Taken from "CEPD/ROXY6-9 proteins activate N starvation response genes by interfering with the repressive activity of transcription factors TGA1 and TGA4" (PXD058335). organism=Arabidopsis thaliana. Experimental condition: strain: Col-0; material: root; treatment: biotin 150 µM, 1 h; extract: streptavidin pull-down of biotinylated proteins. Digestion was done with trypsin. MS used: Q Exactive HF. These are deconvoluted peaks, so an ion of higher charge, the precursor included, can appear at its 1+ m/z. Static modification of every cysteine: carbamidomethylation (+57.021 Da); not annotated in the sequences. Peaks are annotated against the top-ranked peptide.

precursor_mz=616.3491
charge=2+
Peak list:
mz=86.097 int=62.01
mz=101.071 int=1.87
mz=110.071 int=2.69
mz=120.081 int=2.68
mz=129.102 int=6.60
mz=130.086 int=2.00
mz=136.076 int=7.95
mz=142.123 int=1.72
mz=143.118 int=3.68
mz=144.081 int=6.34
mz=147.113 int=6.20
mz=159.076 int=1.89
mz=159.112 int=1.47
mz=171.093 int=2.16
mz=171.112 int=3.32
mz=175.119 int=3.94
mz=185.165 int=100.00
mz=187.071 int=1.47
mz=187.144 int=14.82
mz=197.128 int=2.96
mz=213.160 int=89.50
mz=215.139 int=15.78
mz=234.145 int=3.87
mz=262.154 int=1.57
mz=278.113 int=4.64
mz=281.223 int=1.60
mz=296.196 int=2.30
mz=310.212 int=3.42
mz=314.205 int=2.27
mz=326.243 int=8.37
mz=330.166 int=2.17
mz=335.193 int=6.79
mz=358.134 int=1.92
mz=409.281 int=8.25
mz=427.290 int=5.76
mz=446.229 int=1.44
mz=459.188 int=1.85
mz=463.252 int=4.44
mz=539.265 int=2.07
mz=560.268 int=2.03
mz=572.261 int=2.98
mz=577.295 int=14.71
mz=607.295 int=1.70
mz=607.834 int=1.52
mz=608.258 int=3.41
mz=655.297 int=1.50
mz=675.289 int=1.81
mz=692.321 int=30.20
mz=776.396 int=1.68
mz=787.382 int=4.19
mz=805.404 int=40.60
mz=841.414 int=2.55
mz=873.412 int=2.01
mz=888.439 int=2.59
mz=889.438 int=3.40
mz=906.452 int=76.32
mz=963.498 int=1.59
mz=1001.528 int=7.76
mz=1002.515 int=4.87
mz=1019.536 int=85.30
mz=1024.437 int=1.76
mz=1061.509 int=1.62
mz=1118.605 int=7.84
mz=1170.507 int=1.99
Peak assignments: 185.165 -> a2, 213.160 -> b2, 1019.536 -> y9, 906.452 -> y8, 86.097 -> immonium L/I, 805.404 -> y7, 692.321 -> y6, 215.139 -> internal-IT, 187.144 -> internal-IT-CO, 577.295 -> y5, 326.243 -> b3, 409.281 -> b4-H2O, 1118.605 -> y10, 1001.528 -> y9-H2O, 335.193 -> y3, 129.102 -> y1-H2O, 147.113 -> y1, 427.290 -> b4, 1002.515 -> y9-NH3, 463.252 -> y4, 234.145 -> y2, 197.128 -> internal-IT-H2O, 888.439 -> y8-H2O, 296.196 -> internal-VIT-H2O, 314.205 -> internal-VIT, 330.166 -> internal-TID, 560.268 -> y5-NH3, 130.086 -> y1-NH3, 358.134 -> internal-DNQ, 101.071 -> immonium Q, 675.289 -> y6-NH3, 607.834 -> parent-NH3^2, 446.229 -> y4-NH3
Candidate sequences:
1) IVITIDNQTSK - 0.99
PTMs: none; Calculated mass: 1230.6820 Da; Intensity explained: 88%; Cleavages seen: 10 of 10; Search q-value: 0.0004; Neutral mass: 1230.684 Da